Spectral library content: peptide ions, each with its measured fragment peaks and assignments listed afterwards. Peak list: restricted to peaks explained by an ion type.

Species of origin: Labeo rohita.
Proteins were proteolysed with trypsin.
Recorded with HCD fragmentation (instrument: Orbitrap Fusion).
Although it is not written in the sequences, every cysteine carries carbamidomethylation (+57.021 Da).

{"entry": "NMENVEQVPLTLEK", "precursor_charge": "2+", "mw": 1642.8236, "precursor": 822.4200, "mz_array": [102.053, 129.101, 130.085, 147.111, 218.094, 229.062, 244.090, 246.088, 258.142, 276.151, 357.175, 358.101, 375.131, 389.235, 425.270, 489.172, 490.285, 588.237, 700.418, 799.490, 927.538, 1038.572, 1056.576, 1155.644, 1269.699, 1398.724], "intensity_array": [0.08, 0.16, 0.08, 0.05, 0.34, 0.08, 0.07, 0.39, 0.11, 0.07, 0.08, 0.09, 0.30, 0.08, 0.07, 0.23, 0.15, 0.17, 1.00, 0.14, 0.14, 0.11, 0.42, 0.08, 0.22, 0.16], "ion": ["E immonium", "y1-18", "y1-17", "y1", "a2", "b2-17", "internal-EN", "b2", "y2-18", "y2", "internal-VEQ", "b3-17", "b3", "y3", "internal-PLTL", "b4", "y4", "b5", "y6", "y7", "y8", "y9-18", "y9", "y10", "y11", "y12"]}
How sure: very high, 99%

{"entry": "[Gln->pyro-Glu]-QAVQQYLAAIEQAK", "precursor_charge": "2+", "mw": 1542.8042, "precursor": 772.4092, "mz_array": [101.070, 129.101, 130.085, 136.074, 147.111, 183.074, 218.148, 228.133, 254.148, 256.163, 257.122, 264.133, 282.143, 299.169, 328.196, 329.182, 346.206, 356.190, 371.188, 382.205, 410.200, 419.226, 427.226, 442.229, 457.234, 475.248, 521.232, 538.258, 588.330, 622.830, 659.367, 684.298, 701.319, 713.374, 730.403, 814.403, 843.485, 885.438, 1006.547, 1117.580, 1134.602], "intensity_array": [0.16, 0.09, 0.05, 0.16, 0.10, 0.04, 0.16, 0.26, 0.25, 0.05, 0.37, 0.07, 0.49, 0.21, 0.09, 0.09, 0.24, 0.10, 0.05, 0.06, 0.57, 0.07, 0.18, 0.06, 0.13, 0.51, 0.08, 0.71, 0.45, 0.26, 0.66, 0.11, 0.79, 0.06, 1.00, 0.15, 0.89, 0.10, 0.84, 0.15, 0.35], "ion": ["Q immonium", "y1-18", "y1-17", "Y immonium", "y1", "b2", "y2", "internal-VQ", "a3", "internal-LAA", "internal-QQ", "b3-18", "b3", "internal-AVQ", "y3-18", "y3-17", "y3", "internal-VQQ", "internal-IEQ", "a4", "b4", "internal-YLAA", "internal-AVQQ", "internal-AIEQ", "y4-18", "y4", "b5-17", "b5", "y5", "y11-18^2+", "y6", "b6-17", "b6", "y7-17", "y7", "b7", "y8", "b8", "y9", "y10-17", "y10"]}
How sure: very high, 99%

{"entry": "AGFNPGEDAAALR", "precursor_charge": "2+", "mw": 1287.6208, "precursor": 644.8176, "mz_array": [101.070, 102.054, 120.080, 129.065, 155.080, 175.117, 177.101, 205.097, 212.102, 262.117, 276.133, 284.123, 319.139, 359.238, 362.180, 390.175, 399.147, 430.275, 450.230, 470.198, 501.312, 507.251, 616.337, 635.814, 745.381, 802.399, 881.447, 882.425, 899.452, 1013.495], "intensity_array": [0.04, 0.04, 0.40, 0.03, 0.03, 0.12, 0.05, 0.03, 0.03, 0.14, 0.09, 0.03, 0.06, 0.05, 0.04, 0.07, 0.04, 0.04, 0.35, 0.03, 0.14, 0.03, 0.12, 0.03, 0.09, 0.22, 0.02, 0.03, 1.00, 0.11], "ion": ["a2", "E immonium", "F immonium", "b2", "internal-PG", "y1", "internal-GF-28", "internal-GF", "internal-NP", "internal-FN", "b3", "internal-PGE", "internal-GFN", "y3", "a4", "b4", "internal-PGED", "y4", "y9^2+", "b5-17", "y5", "y10^2+", "y6", "p-18^2+", "y7", "y8", "y9-18", "y9-17", "y9", "y10"]}
How sure: very high, 99%

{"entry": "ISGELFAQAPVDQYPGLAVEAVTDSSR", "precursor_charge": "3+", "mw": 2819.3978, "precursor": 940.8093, "mz_array": [120.080, 136.074, 201.122, 268.163, 274.100, 312.152, 339.200, 349.182, 387.184, 440.211, 565.253, 603.277, 647.339, 651.334, 664.319, 723.856, 735.358, 864.399, 917.466, 963.463, 1034.502, 1301.657, 1356.678, 1502.705], "intensity_array": [0.12, 0.38, 0.10, 0.20, 0.10, 0.16, 0.26, 0.15, 0.18, 0.22, 0.26, 0.14, 0.12, 0.43, 0.18, 0.10, 0.39, 0.60, 0.34, 0.48, 0.43, 1.00, 0.14, 0.10], "ion": ["F immonium", "Y immonium", "b2", "internal-APV", "internal-SGE", "internal-PVD", "internal-PGLA", "y3", "b4", "internal-PVDQ", "y5", "internal-PVDQY", "b6", "y13^2+", "y6", "y14-18^2+", "y7", "y8", "b9", "y9", "y10", "y13", "b13", "b14-17"]}
How sure: very high, 99%